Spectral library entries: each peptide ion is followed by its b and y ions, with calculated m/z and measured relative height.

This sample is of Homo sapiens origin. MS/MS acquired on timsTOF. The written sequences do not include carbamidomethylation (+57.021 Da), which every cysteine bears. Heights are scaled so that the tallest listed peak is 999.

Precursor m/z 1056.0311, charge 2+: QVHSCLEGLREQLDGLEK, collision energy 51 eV
446.261 , 999 "y4"
802.430 , 999 "y7"
725.340 , 784 "b6"
854.383 , 708 "b7"
452.225 , 658 "b4"
561.288 , 303 "y5"
674.372 , 266 "y6"

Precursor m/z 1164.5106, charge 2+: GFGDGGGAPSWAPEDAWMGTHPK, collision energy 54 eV
619.247 , 999 "b8"
539.294 , 803 "y5"
1157.501 , 803 "b13"
1060.448 , 754 "b12"
491.188 , 725 "b6"
1268.573 , 666 "y11"
803.332 , 500 "b10"
716.300 , 480 "b9"
856.413 , 392 "y7"
927.451 , 323 "y8"

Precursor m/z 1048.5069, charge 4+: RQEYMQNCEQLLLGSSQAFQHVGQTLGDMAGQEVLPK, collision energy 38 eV
1214.600 , 999 "y23 2+"
629.329 , 859 "y12 2+"
841.478 , 559 "y8"
1299.653 , 516 "y25 2+"
1144.567 , 440 "y11"
740.819 , 430 "b11 2+"
1239.488 , 333 "b9"
770.441 , 247 "y7"
1417.161 , 215 "b24 2+"
1087.545 , 97 "y10"

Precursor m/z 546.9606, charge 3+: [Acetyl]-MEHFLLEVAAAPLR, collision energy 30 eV
349.221 , 999 "y7 2+"
598.367 , 763 "y6"
700.312 , 708 "b5"
587.228 , 627 "b4"
697.436 , 554 "y7"
942.439 , 454 "b7"
385.256 , 445 "y3"
527.330 , 445 "y5"
456.293 , 427 "y4"
440.160 , 363 "b3"
1041.507 , 227 "b8"
600.361 , 209 "y11 2+"
813.396 , 191 "b6"

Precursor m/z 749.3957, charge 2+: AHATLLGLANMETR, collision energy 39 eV
381.188 , 999 "b4"
280.140 , 831 "b3"
607.356 , 798 "b6"
209.103 , 677 "b2"
494.272 , 677 "b5"
721.330 , 664 "y6"
650.293 , 577 "y5"
777.462 , 523 "b8"
1117.603 , 490 "y10"
1004.519 , 483 "y9"
891.435 , 469 "y8"
848.499 , 429 "b9"
664.378 , 369 "b7"
834.414 , 349 "y7"
1218.651 , 342 "y11"
405.209 , 302 "y3"
1289.688 , 194 "y12"
962.542 , 121 "b10"
1093.582 , 60 "b11"